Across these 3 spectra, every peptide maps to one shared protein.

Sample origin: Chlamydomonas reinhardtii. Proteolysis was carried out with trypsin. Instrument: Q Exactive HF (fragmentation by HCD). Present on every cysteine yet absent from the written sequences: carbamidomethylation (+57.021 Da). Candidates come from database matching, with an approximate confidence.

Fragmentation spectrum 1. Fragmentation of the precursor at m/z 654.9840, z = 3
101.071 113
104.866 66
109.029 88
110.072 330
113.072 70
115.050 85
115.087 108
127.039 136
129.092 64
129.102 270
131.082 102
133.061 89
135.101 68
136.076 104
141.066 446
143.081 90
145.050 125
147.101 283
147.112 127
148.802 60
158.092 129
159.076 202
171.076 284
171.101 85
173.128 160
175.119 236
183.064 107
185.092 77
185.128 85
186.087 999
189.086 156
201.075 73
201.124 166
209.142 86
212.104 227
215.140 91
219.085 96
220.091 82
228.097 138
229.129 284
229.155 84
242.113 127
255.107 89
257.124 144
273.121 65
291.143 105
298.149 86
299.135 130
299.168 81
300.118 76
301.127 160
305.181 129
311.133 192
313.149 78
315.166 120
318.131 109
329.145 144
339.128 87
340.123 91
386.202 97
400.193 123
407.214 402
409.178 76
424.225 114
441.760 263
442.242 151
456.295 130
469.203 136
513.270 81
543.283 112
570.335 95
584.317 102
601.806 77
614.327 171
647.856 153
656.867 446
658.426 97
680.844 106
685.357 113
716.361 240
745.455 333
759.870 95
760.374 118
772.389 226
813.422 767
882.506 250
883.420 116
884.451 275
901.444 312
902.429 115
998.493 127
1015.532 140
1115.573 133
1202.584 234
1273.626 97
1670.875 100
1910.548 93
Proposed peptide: GGAASTSASASTLESAATHGTK - 99%
Peaks accounted for:
b3	186.087
immonium H	110.072
y9	901.444
a4	229.129
y1-H2O	129.102
y15++	716.361
y12	1202.584
y8	772.389
y6	614.327
y4	442.242
b4	257.124
y11	1115.573
y3	305.181
a3	158.092
y1	147.112
y16++ M+1	760.374
y9-H2O	883.420
y4-H2O	424.225
y7	685.357
y5	543.283
y14++	680.844
y13	1273.626
y16++	759.870
b2	115.050
y12++	601.806

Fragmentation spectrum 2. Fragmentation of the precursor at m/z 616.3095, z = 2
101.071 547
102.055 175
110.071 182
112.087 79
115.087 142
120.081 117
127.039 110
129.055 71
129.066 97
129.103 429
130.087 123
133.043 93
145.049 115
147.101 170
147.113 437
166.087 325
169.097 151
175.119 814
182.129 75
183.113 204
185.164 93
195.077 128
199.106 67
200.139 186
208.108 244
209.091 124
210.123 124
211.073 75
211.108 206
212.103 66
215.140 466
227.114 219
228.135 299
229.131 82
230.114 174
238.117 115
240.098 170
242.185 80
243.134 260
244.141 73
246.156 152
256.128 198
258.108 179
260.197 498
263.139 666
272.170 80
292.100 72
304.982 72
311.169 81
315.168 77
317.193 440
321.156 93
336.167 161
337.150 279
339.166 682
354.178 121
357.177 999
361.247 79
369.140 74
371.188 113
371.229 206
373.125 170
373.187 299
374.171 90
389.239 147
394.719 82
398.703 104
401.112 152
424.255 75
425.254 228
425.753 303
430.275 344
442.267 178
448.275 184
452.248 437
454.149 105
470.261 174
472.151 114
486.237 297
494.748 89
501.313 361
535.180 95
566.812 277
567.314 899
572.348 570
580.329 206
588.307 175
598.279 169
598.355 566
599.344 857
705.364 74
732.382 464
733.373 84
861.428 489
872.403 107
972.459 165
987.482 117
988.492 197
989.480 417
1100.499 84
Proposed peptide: LEQECAAIAAR - 99%
Peaks accounted for:
y1	175.119
y6	572.348
immonium Q	101.071
y8	861.428
a2	215.140
y7	732.382
y3	317.193
y9	989.480
y5	501.313
y4	430.275
y9-H2O++	486.237
b2	243.134
immonium E	102.055
y9-NH3	972.459
y2	246.156
b3	371.188
immonium C(cam)	133.043
y10-H2O	1100.499
y2-NH3	229.131
immonium R-NH3	112.087

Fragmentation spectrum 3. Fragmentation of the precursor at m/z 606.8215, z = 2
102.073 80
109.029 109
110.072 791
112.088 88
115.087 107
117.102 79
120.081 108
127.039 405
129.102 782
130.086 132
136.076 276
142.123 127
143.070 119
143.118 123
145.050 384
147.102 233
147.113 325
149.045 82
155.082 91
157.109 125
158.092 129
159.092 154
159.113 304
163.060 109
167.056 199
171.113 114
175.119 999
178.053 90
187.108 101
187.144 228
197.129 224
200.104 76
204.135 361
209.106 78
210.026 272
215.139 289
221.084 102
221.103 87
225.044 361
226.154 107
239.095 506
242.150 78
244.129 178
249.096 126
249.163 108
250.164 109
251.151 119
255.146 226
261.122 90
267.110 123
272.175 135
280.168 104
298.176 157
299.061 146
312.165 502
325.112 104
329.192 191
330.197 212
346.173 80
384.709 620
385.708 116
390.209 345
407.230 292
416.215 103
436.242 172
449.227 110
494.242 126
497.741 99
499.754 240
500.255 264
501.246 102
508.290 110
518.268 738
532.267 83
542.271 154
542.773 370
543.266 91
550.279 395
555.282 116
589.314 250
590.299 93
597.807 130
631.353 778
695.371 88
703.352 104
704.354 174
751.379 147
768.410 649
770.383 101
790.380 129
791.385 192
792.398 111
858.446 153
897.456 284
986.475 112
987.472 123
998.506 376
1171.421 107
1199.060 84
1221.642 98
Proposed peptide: LTTEHLQGSAR - 99%
Peaks accounted for:
y1	175.119
immonium H	110.072
y6	631.353
y5	518.268
y7	768.410
y7++	384.709
y10++	550.279
y9	998.506
y4	390.209
b2	215.139
y8	897.456
y5-H2O	500.255
y9++	499.754
a2	187.144
b2-H2O	197.129
b3-H2O	298.176
y7-NH3	751.379
y1-NH3	158.092
y1-H2O	157.109
y8++	449.227
y5-NH3	501.246
immonium R-NH3	112.088
b6	695.371

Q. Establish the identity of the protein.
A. Uncharacterized protein (CHLRE_01g029800v5, A0A2K3E6P4).

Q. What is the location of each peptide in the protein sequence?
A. GGAASTSASASTLESAATHGTK (23-44), LEQECAAIAAR (85-95), LTTEHLQGSAR (468-478).

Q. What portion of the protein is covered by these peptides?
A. 5% (44 of 963 residues).